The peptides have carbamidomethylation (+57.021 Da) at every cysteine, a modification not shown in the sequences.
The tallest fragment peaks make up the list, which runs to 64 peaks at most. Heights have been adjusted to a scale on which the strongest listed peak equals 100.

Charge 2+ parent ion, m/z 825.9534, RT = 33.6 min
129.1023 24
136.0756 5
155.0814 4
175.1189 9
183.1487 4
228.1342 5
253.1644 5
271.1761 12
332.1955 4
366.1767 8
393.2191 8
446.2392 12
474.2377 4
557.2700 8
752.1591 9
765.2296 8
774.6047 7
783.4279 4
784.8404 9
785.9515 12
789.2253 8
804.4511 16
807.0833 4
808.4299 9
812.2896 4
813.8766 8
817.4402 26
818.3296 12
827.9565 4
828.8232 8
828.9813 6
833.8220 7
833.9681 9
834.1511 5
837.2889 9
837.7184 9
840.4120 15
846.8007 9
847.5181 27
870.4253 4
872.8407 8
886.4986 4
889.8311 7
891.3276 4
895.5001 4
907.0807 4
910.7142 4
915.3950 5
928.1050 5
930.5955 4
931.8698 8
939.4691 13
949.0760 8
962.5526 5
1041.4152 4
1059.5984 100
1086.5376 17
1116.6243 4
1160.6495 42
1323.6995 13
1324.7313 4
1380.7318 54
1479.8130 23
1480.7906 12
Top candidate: (+43.01)-KVGYTPDWIFLLR (secure)
Mods: carbamylation on the N-terminus; Elemental formula: C80H119N19O19; Bonds covered: 7 of 12; Order not fixed by the main ion series: K1-V2, W8-L12
Identified fragments:
y8	1059.5984
y11	1380.7318
y9	1160.6495
y6	847.5181
p-NH3++	817.4402
y10	1323.6995
b2	271.1761
y1	175.1189
b2-H2O	253.1644
y7	962.5526
immonium Y	136.0756
b4-NH3	474.2377

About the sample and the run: Organism(s): Homo sapiens. Sample details: run type: fraction series; strain: HEK293; material: cells; fraction: 14. The protein sample was treated with trypsin for digestion. MS2 fragmentation method: HCD.